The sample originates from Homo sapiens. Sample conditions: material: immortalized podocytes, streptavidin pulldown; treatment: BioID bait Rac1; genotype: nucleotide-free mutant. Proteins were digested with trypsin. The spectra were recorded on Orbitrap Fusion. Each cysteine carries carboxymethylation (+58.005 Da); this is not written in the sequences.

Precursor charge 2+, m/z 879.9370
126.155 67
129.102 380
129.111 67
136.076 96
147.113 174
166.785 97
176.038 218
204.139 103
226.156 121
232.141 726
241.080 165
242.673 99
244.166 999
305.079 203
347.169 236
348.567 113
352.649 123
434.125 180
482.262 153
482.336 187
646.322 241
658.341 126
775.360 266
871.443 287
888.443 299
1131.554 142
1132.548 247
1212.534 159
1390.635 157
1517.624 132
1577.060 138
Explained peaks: y2 +GR = 232.141; y3 +N(deam) = 347.169; y6 +GEL = 646.322; y7 +E = 775.360; y8 +L = 888.443; y10 +GW = 1131.554; b7 = 871.443; b4-NH3 = 482.262
Candidate: KLQEEGWLEGELN(deam)GR - 90%
Modified residues: deamidation on N13 | Calculated mass: 1757.8584 Da | Error: +0.6 ppm | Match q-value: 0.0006 | Protein: CD2-associated protein (CD2AP, Q9Y5K6) | Protein's organism: Homo sapiens | Observed mass: 1757.859 Da | Residues whose order the peaks leave open: K1-E5, G6-W7, G10-L12, G14-R15